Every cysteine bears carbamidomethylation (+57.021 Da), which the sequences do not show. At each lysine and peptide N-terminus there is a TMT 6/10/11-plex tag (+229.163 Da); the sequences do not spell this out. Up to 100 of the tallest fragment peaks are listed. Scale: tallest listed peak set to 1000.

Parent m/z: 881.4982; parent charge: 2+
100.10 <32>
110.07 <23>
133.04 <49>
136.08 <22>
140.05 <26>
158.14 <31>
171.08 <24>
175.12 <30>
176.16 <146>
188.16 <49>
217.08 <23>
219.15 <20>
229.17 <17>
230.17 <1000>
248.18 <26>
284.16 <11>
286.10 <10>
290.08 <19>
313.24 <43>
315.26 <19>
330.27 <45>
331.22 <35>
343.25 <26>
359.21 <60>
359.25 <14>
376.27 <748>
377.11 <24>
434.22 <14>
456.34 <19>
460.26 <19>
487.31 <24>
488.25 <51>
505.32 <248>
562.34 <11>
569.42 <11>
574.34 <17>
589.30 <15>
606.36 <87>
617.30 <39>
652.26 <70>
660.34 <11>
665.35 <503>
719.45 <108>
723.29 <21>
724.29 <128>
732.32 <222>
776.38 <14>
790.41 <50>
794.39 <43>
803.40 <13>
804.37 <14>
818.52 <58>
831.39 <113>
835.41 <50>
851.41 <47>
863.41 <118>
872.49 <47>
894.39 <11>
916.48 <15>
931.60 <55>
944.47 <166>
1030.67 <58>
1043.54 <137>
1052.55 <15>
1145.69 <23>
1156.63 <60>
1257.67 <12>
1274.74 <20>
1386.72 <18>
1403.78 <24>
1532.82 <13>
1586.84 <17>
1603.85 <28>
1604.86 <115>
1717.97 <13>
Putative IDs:
1. EEEDVLVLTEK	very high
Modifications: only the fixed ones | Precursor mass error: +0.3 ppm | Share of listed intensity explained: 63% | Cleavages seen: 10 of 10 | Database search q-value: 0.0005 | From protein: Protein disulfide-isomerase (NEMVEDRAFT_v1g118540, A7SHH5) | Position in protein: 22-32 | Species: Nematostella vectensis | Residues whose order the peaks leave open: none
Matched peaks: 376.27 = y(1) +K, 505.32 = y(2) +E, 606.36 = y(3) +T, 719.45 = y(4) +L, 818.52 = y(5) +V, 931.60 = y(6) +L, 1030.67 = y(7) +V, 1145.69 = y(8) +D, 1274.74 = y(9) +E, 1403.78 = y(10) +E, 359.21 = b(1) +E, 488.25 = b(2) +E, 617.30 = b(3) +E, 732.32 = b(4) +D, 831.39 = b(5) +V, 944.47 = b(6) +L, 1043.54 = b(7) +V, 1156.63 = b(8) +L, 1257.67 = b(9) +T, 1386.72 = b(10) +E, 359.25 = y(1)-NH3, 487.31 = y(2)-H2O, 331.22 = a(1), 460.26 = a(2), 589.30 = a(3), 803.40 = a(5), 916.48 = a(6), 872.49 = precursor-H2O++, 230.17 = tag ion

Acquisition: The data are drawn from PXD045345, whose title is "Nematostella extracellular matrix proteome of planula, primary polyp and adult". Taxonomy: Nematostella vectensis. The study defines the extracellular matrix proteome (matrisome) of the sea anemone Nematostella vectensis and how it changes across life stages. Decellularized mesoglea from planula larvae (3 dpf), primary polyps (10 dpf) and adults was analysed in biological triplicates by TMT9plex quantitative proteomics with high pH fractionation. Protease used: trypsin. MS/MS acquired on Q Exactive.